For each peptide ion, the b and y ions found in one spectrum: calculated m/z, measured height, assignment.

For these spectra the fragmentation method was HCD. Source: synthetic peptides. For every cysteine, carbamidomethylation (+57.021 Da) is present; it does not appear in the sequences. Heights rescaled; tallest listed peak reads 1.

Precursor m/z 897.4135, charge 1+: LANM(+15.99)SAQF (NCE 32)
185.128 ... 0.170 = b2;
294.145 ... 0.210 = y2;
299.171 ... 1.000 = b3;
365.182 ... 0.130 = y3;
446.207 ... 0.550 = b4;
452.214 ... 0.160 = y4;
533.239 ... 0.240 = b5;
604.276 ... 0.260 = b6;
713.292 ... 0.090 = y6;
732.334 ... 0.130 = b7

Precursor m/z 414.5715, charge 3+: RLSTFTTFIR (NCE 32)
175.119 ... 0.380 = y1;
218.139 ... 0.040 = y3^2+;
270.192 ... 0.110 = b2;
288.203 ... 0.330 = y2;
353.698 ... 0.030 = b6^2+;
357.224 ... 0.150 = b3;
435.271 ... 0.720 = y3;
458.272 ... 1.000 = b4;
536.319 ... 0.680 = y4;
605.341 ... 0.420 = b5;
637.367 ... 0.490 = y5;
706.388 ... 0.040 = b6;
784.435 ... 0.040 = y6;
807.436 ... 0.020 = b7

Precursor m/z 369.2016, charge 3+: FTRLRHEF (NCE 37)
166.086 ... 1.000 = y1;
203.116 ... 0.030 = b3^2+;
249.123 ... 0.090 = b2;
337.708 ... 0.790 = b5^2+;
405.224 ... 0.240 = b3;
406.238 ... 0.750 = b6^2+;
432.188 ... 0.100 = y3;
470.759 ... 0.210 = b7^2+;
479.764 ... 0.660 = y7^2+;
588.289 ... 0.050 = y4;
674.410 ... 0.550 = b5;
701.373 ... 0.200 = y5

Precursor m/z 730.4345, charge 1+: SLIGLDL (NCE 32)
132.102 ... 0.070 = y1;
201.123 ... 0.900 = b2;
247.129 ... 0.500 = y2;
314.207 ... 0.300 = b3;
371.229 ... 1.000 = b4;
417.234 ... 0.150 = y4;
484.313 ... 0.150 = b5;
530.318 ... 0.180 = y5

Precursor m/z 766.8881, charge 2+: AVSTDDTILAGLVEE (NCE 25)
148.060 ... 0.539 = y1;
171.113 ... 0.269 = b2;
258.145 ... 0.077 = b3;
277.103 ... 1.000 = y2;
376.171 ... 0.481 = y3;
489.255 ... 0.096 = y4;
546.277 ... 0.250 = y5;
589.246 ... 0.096 = b6;
617.314 ... 0.461 = y6;
690.294 ... 0.173 = b7;
730.398 ... 0.558 = y7;
803.378 ... 0.269 = b8;
843.482 ... 0.096 = y8;
916.462 ... 0.308 = b9;
987.499 ... 0.404 = b10;
1044.521 ... 0.558 = b11;
1157.605 ... 0.519 = b12;
1256.673 ... 0.154 = b13

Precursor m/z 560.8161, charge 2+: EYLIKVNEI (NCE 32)
132.102 ... 0.550 = y1;
261.145 ... 0.080 = y2;
293.113 ... 0.620 = b2;
375.187 ... 0.100 = y3;
406.197 ... 0.190 = b3;
474.256 ... 0.100 = y4;
519.281 ... 0.020 = b4;
602.351 ... 1.000 = y5;
715.435 ... 0.780 = y6;
746.445 ... 0.070 = b6;
828.519 ... 0.460 = y7;
860.488 ... 0.070 = b7;
989.530 ... 0.060 = b8

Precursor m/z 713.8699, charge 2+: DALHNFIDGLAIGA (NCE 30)
147.076 ... 0.130 = y2;
187.071 ... 0.020 = b2;
260.160 ... 0.280 = y3;
331.198 ... 0.060 = y4;
406.208 ... 0.040 = b7^2+;
437.214 ... 0.100 = b4;
463.722 ... 0.040 = b8^2+;
492.233 ... 0.280 = b9^2+;
548.775 ... 0.210 = b10^2+;
551.257 ... 0.090 = b5;
584.293 ... 0.080 = b11^2+;
698.326 ... 0.180 = b6;
811.410 ... 0.230 = b7;
926.437 ... 0.150 = b8;
983.458 ... 0.880 = b9;
1096.542 ... 0.470 = b10;
1167.579 ... 1.000 = b11;
1280.663 ... 0.030 = b12

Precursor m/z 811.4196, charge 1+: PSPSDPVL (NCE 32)
185.092 ... 0.270 = b2;
231.170 ... 0.050 = y2;
282.145 ... 0.040 = b3;
328.223 ... 0.700 = y3;
443.250 ... 0.150 = y4;
484.204 ... 1.000 = b5;
530.282 ... 0.020 = y5;
581.257 ... 0.050 = b6;
627.335 ... 0.740 = y6;
680.325 ... 0.130 = b7;
714.367 ... 0.110 = y7

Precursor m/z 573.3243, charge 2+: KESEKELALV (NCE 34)
118.086 ... 0.238 = y1;
231.170 ... 0.738 = y2;
258.145 ... 0.179 = b2;
302.207 ... 0.024 = y3;
345.177 ... 0.083 = b3;
366.182 ... 0.036 = b6^2+;
422.724 ... 0.274 = b7^2+;
458.243 ... 0.560 = b8^2+;
474.219 ... 0.250 = b4;
514.785 ... 0.417 = b9^2+;
602.314 ... 0.214 = b5;
672.429 ... 0.048 = y6;
731.357 ... 0.202 = b6;
844.441 ... 0.369 = b7;
888.504 ... 0.214 = y8;
915.478 ... 1.000 = b8;
1017.546 ... 0.131 = y9;
1028.562 ... 0.191 = b9

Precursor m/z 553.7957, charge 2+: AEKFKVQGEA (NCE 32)
201.087 ... 0.750 = b2;
219.098 ... 0.050 = y2;
276.119 ... 0.110 = y3;
329.182 ... 0.130 = b3;
404.178 ... 0.210 = y4;
416.240 ... 0.050 = b7^2+;
444.751 ... 0.100 = b8^2+;
453.756 ... 0.830 = y8^2+;
476.250 ... 0.260 = b4;
503.246 ... 0.110 = y5;
509.272 ... 0.400 = b9^2+;
518.277 ... 0.290 = y9^2+;
604.345 ... 0.110 = b5;
631.341 ... 0.330 = y6;
703.414 ... 0.200 = b6;
778.409 ... 1.000 = y7;
831.472 ... 0.180 = b7;
888.494 ... 0.140 = b8;
906.504 ... 0.630 = y8

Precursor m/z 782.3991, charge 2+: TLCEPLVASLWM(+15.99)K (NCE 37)
147.113 ... 0.138 = y1;
215.139 ... 1.000 = b2;
294.148 ... 0.644 = y2;
375.170 ... 0.517 = b3;
480.228 ... 0.689 = y3;
504.212 ... 0.080 = b4;
530.797 ... 0.069 = y9^2+;
593.312 ... 0.230 = y4;
601.265 ... 0.011 = b5;
680.344 ... 0.379 = y5;
714.349 ... 0.023 = b6;
751.381 ... 0.552 = y6;
813.417 ... 0.011 = b7;
850.449 ... 0.414 = y7;
963.533 ... 0.103 = y8;
1060.586 ... 0.483 = y9;
1189.629 ... 0.046 = y10;
1349.659 ... 0.034 = y11

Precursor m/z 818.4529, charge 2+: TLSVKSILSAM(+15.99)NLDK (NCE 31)
147.113 ... 0.312 = y1;
215.139 ... 0.562 = b2;
262.140 ... 0.250 = y2;
302.171 ... 0.562 = b3;
375.224 ... 0.125 = y3;
401.239 ... 0.062 = b4;
489.267 ... 0.188 = y4;
529.334 ... 0.125 = b5;
616.366 ... 0.375 = b6;
618.337 ... 0.312 = y11^2+;
636.302 ... 0.125 = y5;
667.871 ... 0.125 = y12^2+;
707.339 ... 0.188 = y6;
711.387 ... 0.500 = y13^2+;
729.451 ... 0.125 = b7;
767.929 ... 0.062 = y14^2+;
794.371 ... 0.625 = y7;
842.535 ... 0.188 = b8;
907.455 ... 0.688 = y8;
1020.539 ... 0.375 = y9;
1107.571 ... 1.000 = y10;
1235.666 ... 0.438 = y11;
1334.735 ... 0.125 = y12;
1421.767 ... 0.188 = y13

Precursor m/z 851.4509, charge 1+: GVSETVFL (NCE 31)
157.097 ... 0.281 = b2;
244.129 ... 0.404 = b3;
279.170 ... 1.000 = y2;
373.172 ... 0.368 = b4;
474.219 ... 0.947 = b5;
573.288 ... 0.421 = b6

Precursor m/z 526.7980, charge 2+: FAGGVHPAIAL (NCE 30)
132.102 ... 0.930 = y1;
203.139 ... 0.830 = y2;
219.113 ... 0.920 = b2;
276.134 ... 0.060 = b3;
316.223 ... 0.030 = y3;
333.156 ... 0.040 = b4;
333.672 ... 0.020 = b7^2+;
369.190 ... 0.350 = b8^2+;
425.732 ... 0.140 = b9^2+;
432.224 ... 0.030 = b5;
461.251 ... 0.040 = b10^2+;
484.313 ... 0.330 = y5;
569.283 ... 0.390 = b6;
621.372 ... 0.090 = y6;
666.336 ... 0.020 = b7;
720.440 ... 0.020 = y7;
737.373 ... 0.350 = b8;
777.462 ... 0.050 = y8;
834.483 ... 1.000 = y9;
850.457 ... 0.670 = b9;
905.520 ... 0.370 = y10;
921.494 ... 0.460 = b10